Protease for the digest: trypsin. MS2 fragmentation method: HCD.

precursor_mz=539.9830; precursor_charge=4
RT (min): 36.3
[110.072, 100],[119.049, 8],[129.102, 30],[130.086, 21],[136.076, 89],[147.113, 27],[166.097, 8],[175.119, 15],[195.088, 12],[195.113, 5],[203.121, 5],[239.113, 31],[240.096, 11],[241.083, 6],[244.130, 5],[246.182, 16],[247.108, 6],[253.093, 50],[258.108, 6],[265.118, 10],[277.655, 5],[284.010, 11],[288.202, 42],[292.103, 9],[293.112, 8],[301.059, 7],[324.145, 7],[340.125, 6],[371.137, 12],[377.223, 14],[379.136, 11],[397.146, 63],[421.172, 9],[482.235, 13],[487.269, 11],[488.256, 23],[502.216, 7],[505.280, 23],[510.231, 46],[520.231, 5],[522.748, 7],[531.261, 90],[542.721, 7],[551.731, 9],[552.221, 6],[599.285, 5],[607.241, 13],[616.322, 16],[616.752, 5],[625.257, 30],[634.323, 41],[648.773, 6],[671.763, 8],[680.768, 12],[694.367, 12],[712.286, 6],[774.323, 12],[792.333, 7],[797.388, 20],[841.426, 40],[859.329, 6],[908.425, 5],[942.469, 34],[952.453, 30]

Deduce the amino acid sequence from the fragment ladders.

The neutral mass calculated from the precursor m/z 539.9830 and charge 4+ is 2155.903 Da.

y series, read from the C-terminus, beginning at water plus a proton (19.018):
y1 147.113: +128.095 = K
y2 246.182: +99.069 = V
y3 377.223: +131.041 = M
y4 505.280: +128.057 = Q
y5 634.323: +129.043 = E
y6 797.388: +163.065 = Y
Delta mass, final y ion to intact peptide (MH+): 1359.52 = a gap, left open

The b ions, taken from the N-terminus, build up from a proton (1.007):
b2 253.093: +252.086 = a gap (could be D + H, in either order)
b3 340.125: +87.032 = S
b4 397.146: +57.021 = G
b5 510.231: +113.085 = L/I
b6 625.257: +115.026 = D
b7 712.286: +87.029 = S
b8 859.329: +147.043 = M(+15.99)

b 859.329 plus y 797.388 differs from the neutral mass plus two protons by 501.20 = a gap, left open

What the steps support is [252.086 Da]SGLDSM[Oxidation][501.20 Da]YEQMVK; they leave the rest open. Each L may be isoleucine.

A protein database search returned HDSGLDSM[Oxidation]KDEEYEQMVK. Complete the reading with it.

252.086: HD, 252.086 by calculation
501.20: KDEE, 501.207 by calculation
Whole peptide: calculated 2155.904 Da, measured 2155.903.

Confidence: very strong, 99%
Assignments: 147.113 = y1 | 246.182 = y2 | 377.223 = y3 | 505.280 = y4 | 634.323 = y5 | 797.388 = y6 | 253.093 = b2 | 340.125 = b3 | 397.146 = b4 | 510.231 = b5 | 625.257 = b6 | 712.286 = b7 | 859.329 = b8 | 551.731 = b10++ | 680.768 = b12++ | 129.102 = y1-H2O | 130.086 = y1-NH3 | 487.269 = y4-H2O | 488.256 = y4-NH3 | 908.425 = y7-H2O | 379.136 = b4-H2O | 607.241 = b6-H2O | 542.721 = b10-H2O++ | 671.763 = b12-H2O++ | 482.235 = a5 | 240.096 = int. EQ-H2O | 244.130 = int. KD | 258.108 = int. EQ | 265.118 = int. EY-CO | 293.112 = int. EY | 421.172 = int. YEQ | 502.216 = int. KDEE | 110.072 = imm(H) | 136.076 = imm(Y)